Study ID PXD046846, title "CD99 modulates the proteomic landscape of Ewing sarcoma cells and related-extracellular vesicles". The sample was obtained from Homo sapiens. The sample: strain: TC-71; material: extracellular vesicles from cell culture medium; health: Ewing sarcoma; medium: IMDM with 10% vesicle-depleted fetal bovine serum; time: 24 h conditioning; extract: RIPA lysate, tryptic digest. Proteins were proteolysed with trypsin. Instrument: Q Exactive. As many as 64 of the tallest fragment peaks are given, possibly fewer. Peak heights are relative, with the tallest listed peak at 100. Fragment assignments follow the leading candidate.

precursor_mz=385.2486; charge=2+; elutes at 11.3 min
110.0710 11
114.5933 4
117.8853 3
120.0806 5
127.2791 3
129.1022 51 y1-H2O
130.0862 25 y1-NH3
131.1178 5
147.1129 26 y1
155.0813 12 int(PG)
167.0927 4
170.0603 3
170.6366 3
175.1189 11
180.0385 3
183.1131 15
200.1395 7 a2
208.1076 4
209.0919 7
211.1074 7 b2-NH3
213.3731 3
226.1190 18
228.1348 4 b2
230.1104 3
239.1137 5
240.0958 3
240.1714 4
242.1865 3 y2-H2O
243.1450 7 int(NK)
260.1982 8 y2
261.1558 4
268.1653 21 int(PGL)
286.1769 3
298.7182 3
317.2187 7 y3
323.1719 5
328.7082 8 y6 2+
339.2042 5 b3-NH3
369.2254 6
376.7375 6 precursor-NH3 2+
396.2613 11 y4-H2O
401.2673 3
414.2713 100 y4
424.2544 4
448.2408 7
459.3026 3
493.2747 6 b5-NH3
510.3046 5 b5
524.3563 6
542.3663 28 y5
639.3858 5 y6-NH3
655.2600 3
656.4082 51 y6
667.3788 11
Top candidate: LNKPGLK (confidence 99%)
Modifications: none; Calculated mass: 768.4858 Da; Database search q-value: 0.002; Precursor neutral mass: 768.483 Da; Termini: one end was not made by the enzyme; Residues the ladder does not order: none